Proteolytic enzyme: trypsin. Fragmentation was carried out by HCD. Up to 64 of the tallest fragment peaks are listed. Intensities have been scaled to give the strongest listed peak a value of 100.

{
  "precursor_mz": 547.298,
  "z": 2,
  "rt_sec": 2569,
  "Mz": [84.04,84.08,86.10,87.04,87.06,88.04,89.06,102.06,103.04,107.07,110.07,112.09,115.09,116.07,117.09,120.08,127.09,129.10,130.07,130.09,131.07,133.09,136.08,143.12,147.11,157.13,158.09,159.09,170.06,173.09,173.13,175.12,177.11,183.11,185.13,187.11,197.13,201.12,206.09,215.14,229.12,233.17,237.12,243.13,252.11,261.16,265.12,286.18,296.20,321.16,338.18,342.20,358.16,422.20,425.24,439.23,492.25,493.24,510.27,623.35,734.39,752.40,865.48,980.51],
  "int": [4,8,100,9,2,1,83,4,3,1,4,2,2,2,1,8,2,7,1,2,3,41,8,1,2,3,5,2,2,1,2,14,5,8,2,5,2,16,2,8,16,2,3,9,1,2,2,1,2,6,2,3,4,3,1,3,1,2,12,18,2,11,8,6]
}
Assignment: LDLEFTSIR (confidence 0.98)
Formula: C49H80N12O16
Share of listed intensity explained: 48%
Measured neutral mass: 1092.581 Da
Marked peaks: 84.04 (E-H2O immonium), 86.10 (L/I immonium), 88.04 (D immonium), 102.06 (E immonium), 112.09 (R-NH3 immonium), 120.08 (F immonium), 158.09 (y1-NH3), 175.12 (y1), 201.12 (a2), 215.14 (int LE-CO), 229.12 (b2), 243.13 (int LE), 342.20 (b3), 358.16 (int DLE), 623.35 (y5), 734.39 (y6-H2O), 752.40 (y6), 865.48 (y7), 980.51 (y8)